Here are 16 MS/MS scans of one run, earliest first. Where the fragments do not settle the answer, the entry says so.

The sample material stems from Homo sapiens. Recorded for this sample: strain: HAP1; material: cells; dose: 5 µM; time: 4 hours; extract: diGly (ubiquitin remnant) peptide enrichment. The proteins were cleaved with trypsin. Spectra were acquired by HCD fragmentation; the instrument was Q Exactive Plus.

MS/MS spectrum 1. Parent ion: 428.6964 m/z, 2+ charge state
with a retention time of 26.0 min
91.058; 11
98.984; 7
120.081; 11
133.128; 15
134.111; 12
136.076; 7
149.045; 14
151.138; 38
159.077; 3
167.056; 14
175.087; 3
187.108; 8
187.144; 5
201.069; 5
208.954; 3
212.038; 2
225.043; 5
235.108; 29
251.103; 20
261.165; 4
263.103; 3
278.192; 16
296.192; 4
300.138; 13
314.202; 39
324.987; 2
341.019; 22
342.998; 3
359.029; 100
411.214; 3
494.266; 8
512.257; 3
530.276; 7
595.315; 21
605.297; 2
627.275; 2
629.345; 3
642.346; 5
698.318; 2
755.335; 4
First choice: TGADVC[+125.0477]R[+10.0083], 0.60; alternatively another sequence or form, 0.40
Fragment matches:
159.077 b2
512.257 y3
627.275 y4
698.318 y5
755.335 y6

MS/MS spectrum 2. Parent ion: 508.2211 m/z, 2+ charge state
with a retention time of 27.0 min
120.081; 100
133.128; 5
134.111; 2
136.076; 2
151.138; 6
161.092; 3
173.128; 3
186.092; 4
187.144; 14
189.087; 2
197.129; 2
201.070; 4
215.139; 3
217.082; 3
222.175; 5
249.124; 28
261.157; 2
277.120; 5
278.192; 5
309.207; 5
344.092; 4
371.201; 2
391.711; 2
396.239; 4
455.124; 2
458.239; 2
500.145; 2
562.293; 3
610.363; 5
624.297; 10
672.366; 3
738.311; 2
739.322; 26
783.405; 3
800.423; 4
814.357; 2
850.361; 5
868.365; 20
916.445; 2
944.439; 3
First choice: FEDC[+125.0477]SSAK[+4.0251], 0.90
Fragment matches:
120.081 immonium F
133.128 y1-18
134.111 y1-17
151.138 y1
222.175 y2
249.124 a2
277.120 b2
309.207 y3
344.092 int DC[+125.0477]
396.239 y4
624.297 y5
739.322 y6
850.361 y7-18
868.365 y7

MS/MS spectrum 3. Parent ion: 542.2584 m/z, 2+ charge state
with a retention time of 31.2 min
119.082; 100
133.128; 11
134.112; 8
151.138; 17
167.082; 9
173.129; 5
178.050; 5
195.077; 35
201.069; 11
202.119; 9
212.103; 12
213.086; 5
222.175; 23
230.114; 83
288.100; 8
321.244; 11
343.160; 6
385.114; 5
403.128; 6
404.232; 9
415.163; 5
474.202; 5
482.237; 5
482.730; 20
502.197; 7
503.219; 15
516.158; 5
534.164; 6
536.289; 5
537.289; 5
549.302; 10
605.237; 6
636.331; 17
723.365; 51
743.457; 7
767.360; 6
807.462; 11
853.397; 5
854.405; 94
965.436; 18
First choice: TQMSSC[+125.0477]VAK[+4.0251], 0.90
Fragment matches:
133.128 y1-18
134.112 y1-17
151.138 y1
202.119 a2
212.103 b2-18
213.086 b2-17
222.175 y2
230.114 b2
321.244 y3
403.128 int SSC[+125.0477]
415.163 int SC[+125.0477]V
482.730 y8-18^2+
502.197 int SSC[+125.0477]V
549.302 y4
636.331 y5
723.365 y6
854.405 y7
965.436 y8-17

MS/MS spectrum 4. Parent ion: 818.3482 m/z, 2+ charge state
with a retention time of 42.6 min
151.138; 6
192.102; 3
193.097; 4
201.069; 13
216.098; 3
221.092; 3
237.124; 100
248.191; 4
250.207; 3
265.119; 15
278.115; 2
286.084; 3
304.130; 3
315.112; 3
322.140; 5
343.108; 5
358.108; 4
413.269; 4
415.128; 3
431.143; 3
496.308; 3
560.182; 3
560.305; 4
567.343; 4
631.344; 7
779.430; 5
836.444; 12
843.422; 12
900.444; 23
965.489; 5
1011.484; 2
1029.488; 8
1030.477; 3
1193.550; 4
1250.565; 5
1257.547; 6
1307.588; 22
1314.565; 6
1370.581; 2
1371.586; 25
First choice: TYGGC[+125.0477]EGPDAM[+15.9949]YVK[+4.0251], 0.90
Fragment matches:
151.138 y1
193.097 int YG-28
221.092 int YG
237.124 a2
250.207 y2
265.119 b2
278.115 int YGG
286.084 int GC[+125.0477]
304.130 b3-18
322.140 b3
343.108 int GGC[+125.0477]
358.108 int C[+125.0477]E
413.269 y3
415.128 int GC[+125.0477]E
496.308 y4-64
560.305 y4
567.343 y5-64
631.344 y5
779.430 y7-64
836.444 y8-64
843.422 y7
900.444 y8
965.489 y9-64
1011.484 y9-18
1029.488 y9
1193.550 y10-64
1250.565 y11-64
1257.547 y10
1307.588 y12-64
1314.565 y11
1371.586 y12

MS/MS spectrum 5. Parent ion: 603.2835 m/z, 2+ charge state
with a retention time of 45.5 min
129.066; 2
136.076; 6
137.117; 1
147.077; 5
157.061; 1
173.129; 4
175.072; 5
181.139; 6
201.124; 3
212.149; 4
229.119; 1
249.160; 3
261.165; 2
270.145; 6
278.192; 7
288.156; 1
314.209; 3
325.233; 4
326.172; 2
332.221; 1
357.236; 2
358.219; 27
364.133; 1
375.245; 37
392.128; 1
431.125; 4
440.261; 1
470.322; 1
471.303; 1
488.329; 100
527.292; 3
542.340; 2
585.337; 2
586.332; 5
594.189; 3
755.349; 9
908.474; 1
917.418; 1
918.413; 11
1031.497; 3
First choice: SSLYC[+125.0477]SDIGK[+8.0142], 0.90
Fragment matches:
136.076 immonium Y
137.117 y1-18
147.077 a2
157.061 b2-18
175.072 b2
212.149 y2
270.145 b3-18
288.156 b3
325.233 y3
431.125 int C[+125.0477]SD
440.261 y4
527.292 y5
594.189 int YC[+125.0477]SD
755.349 y6
918.413 y7
1031.497 y8

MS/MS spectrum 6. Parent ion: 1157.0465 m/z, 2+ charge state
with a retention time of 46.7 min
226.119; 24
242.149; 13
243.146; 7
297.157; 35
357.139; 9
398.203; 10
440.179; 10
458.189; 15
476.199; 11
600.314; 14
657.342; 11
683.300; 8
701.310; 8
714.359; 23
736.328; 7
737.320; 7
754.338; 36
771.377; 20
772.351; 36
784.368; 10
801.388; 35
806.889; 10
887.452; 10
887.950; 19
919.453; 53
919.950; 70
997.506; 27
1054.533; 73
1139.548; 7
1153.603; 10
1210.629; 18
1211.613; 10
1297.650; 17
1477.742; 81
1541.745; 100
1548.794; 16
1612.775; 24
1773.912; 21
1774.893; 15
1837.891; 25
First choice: TGSETPQAPM[+15.9949]SGVGPVSGGPGGFGR[+10.0083], 0.99
Theoretical neutral mass: 2312.0731 Da; Precursor error: +2.3 ppm; Stretches of unproven order: T1-T5, P6-Q7, P9-M10, P15-V16, P20-F23, G24-R25
Fragment matches:
226.119 int PQ
242.149 y2
297.157 int PQA
357.139 b4-18
398.203 int TPQA
458.189 b5-18
476.199 b5
600.314 y6
657.342 y7
683.300 b7-18
701.310 b7
714.359 y8
754.338 b8-18
771.377 y17^2+
772.351 b8
784.368 y9-17
801.388 y9
806.889 y18^2+
887.452 y20-64^2+
887.950 y20-64^2+ M+1
919.453 y20^2+
919.950 y20^2+ M+1
997.506 y11
1054.533 y12
1153.603 y13
1210.629 y14
1297.650 y15
1477.742 y17-64
1541.745 y17
1612.775 y18
1837.891 y20

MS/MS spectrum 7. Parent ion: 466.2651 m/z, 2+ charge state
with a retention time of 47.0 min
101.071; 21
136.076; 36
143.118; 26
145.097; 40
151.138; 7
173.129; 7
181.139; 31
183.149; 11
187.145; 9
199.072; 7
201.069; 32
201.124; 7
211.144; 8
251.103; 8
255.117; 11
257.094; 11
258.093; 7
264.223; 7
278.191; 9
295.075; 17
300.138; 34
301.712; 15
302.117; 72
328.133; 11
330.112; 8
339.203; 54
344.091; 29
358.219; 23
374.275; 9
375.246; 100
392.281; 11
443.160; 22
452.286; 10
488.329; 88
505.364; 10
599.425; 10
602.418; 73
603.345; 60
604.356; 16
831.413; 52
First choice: TC[+125.0477]PIQIK[+4.0251], 0.80; alternatively another sequence or form, 0.20
Fragment matches:
101.071 immonium Q
151.138 y1
264.223 y2
301.712 y5^2+
302.117 a2
330.112 b2
339.203 int PIQ
392.281 y3
452.286 int PIQI
505.364 y4
602.418 y5

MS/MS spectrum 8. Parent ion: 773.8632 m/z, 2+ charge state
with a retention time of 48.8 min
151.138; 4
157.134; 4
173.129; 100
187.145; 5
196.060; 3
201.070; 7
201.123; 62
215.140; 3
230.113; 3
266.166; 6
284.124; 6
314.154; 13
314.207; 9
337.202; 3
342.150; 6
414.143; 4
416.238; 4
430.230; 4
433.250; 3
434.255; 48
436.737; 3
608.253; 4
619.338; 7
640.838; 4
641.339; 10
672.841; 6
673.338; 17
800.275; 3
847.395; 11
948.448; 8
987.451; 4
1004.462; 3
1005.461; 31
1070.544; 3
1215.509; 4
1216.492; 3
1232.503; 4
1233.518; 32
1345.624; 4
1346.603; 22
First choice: TVLC[+125.0477]GTC[+125.0477]GQPADK[+4.0251], 0.90
Fragment matches:
151.138 y1
173.129 a2
201.123 b2
266.166 y2
284.124 int PAD
314.154 int LC[+125.0477]-28
314.207 b3
337.202 y3
342.150 int LC[+125.0477]
414.143 int C[+125.0477]GQ
434.255 y4
608.253 y10-18^2+
619.338 y6
847.395 y7
948.448 y8
987.451 y9-18
1005.461 y9
1215.509 y10-18
1216.492 y10-17
1233.518 y10
1346.603 y11

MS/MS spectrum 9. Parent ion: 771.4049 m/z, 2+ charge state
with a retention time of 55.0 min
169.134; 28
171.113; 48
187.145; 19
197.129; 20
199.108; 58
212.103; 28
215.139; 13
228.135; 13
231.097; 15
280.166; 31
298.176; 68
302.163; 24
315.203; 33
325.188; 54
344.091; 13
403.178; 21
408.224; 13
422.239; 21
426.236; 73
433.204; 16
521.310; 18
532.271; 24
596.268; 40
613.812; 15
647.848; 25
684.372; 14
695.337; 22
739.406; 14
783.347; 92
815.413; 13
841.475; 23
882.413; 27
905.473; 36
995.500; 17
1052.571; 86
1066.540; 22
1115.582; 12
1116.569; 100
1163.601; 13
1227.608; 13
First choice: TPVQPNPIVYMM[+15.9949]K[+8.0142], 0.95
Theoretical neutral mass: 1540.7873 Da; Precursor error: +5.1 ppm; Stretches of unproven order: T1-P2, P5-N6, P7-I8, M12-K13
Fragment matches:
169.134 int PV-28
171.113 a2
197.129 int PV
199.108 b2
212.103 int PN
228.135 int VQ
280.166 b3-18
298.176 b3
302.163 y2
325.188 int PVQ
408.224 b4-18
422.239 int PVQP
426.236 b4
433.204 y3
521.310 int PNPIV
532.271 y4-64
596.268 y4
684.372 int PNPIVY
695.337 y5
739.406 p-64^2+
841.475 y7-64
905.473 y7
1052.571 y9-64
1116.569 y9
1227.608 y10-17

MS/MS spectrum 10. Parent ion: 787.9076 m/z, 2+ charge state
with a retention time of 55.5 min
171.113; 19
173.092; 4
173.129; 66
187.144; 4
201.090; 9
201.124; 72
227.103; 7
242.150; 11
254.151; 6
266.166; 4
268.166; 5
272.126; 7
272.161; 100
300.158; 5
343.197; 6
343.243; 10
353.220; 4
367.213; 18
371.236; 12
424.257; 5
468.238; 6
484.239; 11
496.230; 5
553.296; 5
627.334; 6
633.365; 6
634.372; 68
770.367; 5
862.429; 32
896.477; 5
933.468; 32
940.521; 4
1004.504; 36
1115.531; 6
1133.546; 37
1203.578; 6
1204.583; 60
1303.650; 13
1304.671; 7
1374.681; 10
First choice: SIAVAEAAC[+125.0477]PGITDK[+4.0251], 0.90
Fragment matches:
171.113 int AV
173.129 a2
201.124 b2
242.150 int AVA
254.151 b3-18
266.166 y2
268.166 int PGI
272.126 int AEA
272.161 b3
300.158 int VAE
353.220 b4-18
367.213 y3
424.257 b5-18
484.239 int PGITD
553.296 b6-18
634.372 y6
862.429 y7
933.468 y8
1004.504 y9
1115.531 y10-18
1133.546 y10
1204.583 y11
1303.650 y12
1374.681 y13

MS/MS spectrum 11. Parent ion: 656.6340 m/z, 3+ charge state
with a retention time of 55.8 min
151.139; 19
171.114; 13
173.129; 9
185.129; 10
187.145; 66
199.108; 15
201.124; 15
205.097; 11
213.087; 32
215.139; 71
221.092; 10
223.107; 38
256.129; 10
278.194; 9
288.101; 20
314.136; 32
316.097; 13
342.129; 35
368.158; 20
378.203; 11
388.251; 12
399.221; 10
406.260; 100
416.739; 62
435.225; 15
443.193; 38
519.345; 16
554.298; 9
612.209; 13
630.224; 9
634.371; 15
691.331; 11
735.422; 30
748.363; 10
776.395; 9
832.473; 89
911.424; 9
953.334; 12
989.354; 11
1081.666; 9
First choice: SC[+125.0477]GSSTPDEFPTDIPGTK[+4.0251], 0.90
Fragment matches:
151.139 y1
171.114 int TP-28
199.108 int TP
213.087 int PD
256.129 int PGT
288.101 a2
314.136 int TPD
316.097 b2
342.129 int PDE
388.251 y4-18
406.260 y4
416.739 y8^2+
519.345 y5
630.224 b6-18
634.371 y6
735.422 y7
832.473 y8
989.354 b9

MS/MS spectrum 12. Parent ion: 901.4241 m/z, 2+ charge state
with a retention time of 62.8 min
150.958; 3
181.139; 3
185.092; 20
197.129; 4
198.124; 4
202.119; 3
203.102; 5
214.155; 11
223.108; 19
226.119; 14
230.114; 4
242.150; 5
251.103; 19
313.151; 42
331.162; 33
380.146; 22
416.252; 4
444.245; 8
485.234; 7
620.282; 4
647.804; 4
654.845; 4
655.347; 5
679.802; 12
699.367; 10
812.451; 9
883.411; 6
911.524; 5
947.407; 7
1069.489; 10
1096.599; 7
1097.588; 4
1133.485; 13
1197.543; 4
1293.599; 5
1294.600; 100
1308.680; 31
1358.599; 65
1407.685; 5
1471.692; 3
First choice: TTQIPQWC[+125.0477]VEYM[+15.9949]R[+6.0201], 0.90
Fragment matches:
181.139 y1
185.092 b2-18
198.124 int PQ-28
202.119 int TQ-28
203.102 b2
214.155 int QI-28
226.119 int PQ
230.114 int TQ
242.150 int QI
313.151 b3-18
331.162 b3
416.252 a4
444.245 b4
620.282 y4
647.804 y9-64^2+
655.347 y5-64
679.802 y9^2+
883.411 y6-64
947.407 y6
1069.489 y7-64
1133.485 y7
1197.543 y8-64
1293.599 b10-18
1294.600 y9-64
1358.599 y9
1407.685 y10-64
1471.692 y10

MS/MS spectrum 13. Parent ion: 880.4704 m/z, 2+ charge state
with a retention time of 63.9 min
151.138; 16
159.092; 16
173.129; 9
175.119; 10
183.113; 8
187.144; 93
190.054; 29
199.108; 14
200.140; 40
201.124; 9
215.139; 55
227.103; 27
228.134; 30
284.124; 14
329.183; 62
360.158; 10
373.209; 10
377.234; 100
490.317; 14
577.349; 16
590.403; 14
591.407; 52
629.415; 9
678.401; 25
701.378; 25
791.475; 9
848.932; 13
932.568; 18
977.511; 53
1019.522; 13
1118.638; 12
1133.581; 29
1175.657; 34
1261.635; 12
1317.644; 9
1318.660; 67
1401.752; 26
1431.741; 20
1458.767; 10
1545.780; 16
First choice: TLNLGQNC[+125.0477]ITSLPEK[+4.0251], 0.90
Fragment matches:
151.138 y1
173.129 int SL-28
183.113 int SL-18
187.144 a2
199.108 int PE-28
200.140 int LN-28
201.124 int SL
215.139 b2
227.103 int PE
228.134 int LN
329.183 b3
377.234 y3
490.317 y4
577.349 y5
678.401 y6
791.475 y7
1133.581 y9
1261.635 y10
1318.660 y11
1431.741 y12
1545.780 y13

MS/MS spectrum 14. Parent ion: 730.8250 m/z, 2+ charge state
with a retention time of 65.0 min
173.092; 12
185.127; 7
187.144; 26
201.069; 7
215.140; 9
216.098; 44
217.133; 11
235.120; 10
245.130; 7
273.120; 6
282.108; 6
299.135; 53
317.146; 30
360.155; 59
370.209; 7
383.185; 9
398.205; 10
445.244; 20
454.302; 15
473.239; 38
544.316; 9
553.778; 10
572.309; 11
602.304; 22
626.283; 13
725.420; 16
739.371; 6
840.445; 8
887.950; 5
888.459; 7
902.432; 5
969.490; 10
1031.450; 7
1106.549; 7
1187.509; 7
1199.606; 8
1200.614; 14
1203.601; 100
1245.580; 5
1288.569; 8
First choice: TATGC[+125.0477]YIGWC[+125.0477]K[+8.0142], 0.90
Fragment matches:
173.092 b2
383.185 y2
626.283 y4
739.371 y5
902.432 y6
1187.509 y8
1288.569 y9

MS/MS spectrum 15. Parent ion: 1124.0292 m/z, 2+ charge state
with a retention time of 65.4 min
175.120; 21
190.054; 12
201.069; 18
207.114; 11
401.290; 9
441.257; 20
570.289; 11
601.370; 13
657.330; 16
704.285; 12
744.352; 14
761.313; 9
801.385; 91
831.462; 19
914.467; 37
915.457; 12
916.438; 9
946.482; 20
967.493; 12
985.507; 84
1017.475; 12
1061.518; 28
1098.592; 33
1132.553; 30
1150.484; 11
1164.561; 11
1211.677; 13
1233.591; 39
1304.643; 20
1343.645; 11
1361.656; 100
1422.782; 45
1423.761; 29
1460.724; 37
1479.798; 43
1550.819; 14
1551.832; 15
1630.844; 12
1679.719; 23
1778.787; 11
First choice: SFC[+125.0477]SM[+15.9949]AGPNLIAIGSSESAQK[+8.0142], 0.90
Fragment matches:
207.114 a2
441.257 y4
570.289 y5
657.330 y6
744.352 y7
801.385 y8
914.467 y9
967.493 y10-18
985.507 y10
1098.592 y11
1211.677 y12
1422.782 y14
1479.798 y15
1550.819 y16
1551.832 y16 M+1

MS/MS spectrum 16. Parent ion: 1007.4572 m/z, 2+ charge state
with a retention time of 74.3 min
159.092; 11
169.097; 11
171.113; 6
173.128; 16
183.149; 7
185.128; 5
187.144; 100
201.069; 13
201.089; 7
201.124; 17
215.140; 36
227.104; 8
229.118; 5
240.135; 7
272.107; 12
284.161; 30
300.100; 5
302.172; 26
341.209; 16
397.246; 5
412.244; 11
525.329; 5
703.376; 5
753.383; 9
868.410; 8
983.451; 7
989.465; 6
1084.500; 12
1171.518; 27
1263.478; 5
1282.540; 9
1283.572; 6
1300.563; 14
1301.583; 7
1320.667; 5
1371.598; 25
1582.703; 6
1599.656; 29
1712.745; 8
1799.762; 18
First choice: TISLC[+125.0477]AESTDDC[+125.0477]LAWK[+8.0142], 0.90
Fragment matches:
159.092 immonium W
173.128 int IS-28
185.128 int LA
187.144 a2
201.089 int AE
201.124 int IS
215.140 b2
272.107 int C[+125.0477]A-28
284.161 b3-18
300.100 int C[+125.0477]A
302.172 b3
341.209 y2
397.246 b4-18
412.244 y3
525.329 y4
753.383 y5
868.410 y6
983.451 y7
1084.500 y8
1171.518 y9
1282.540 y10-18
1300.563 y10
1371.598 y11
1599.656 y12
1712.745 y13
1799.762 y14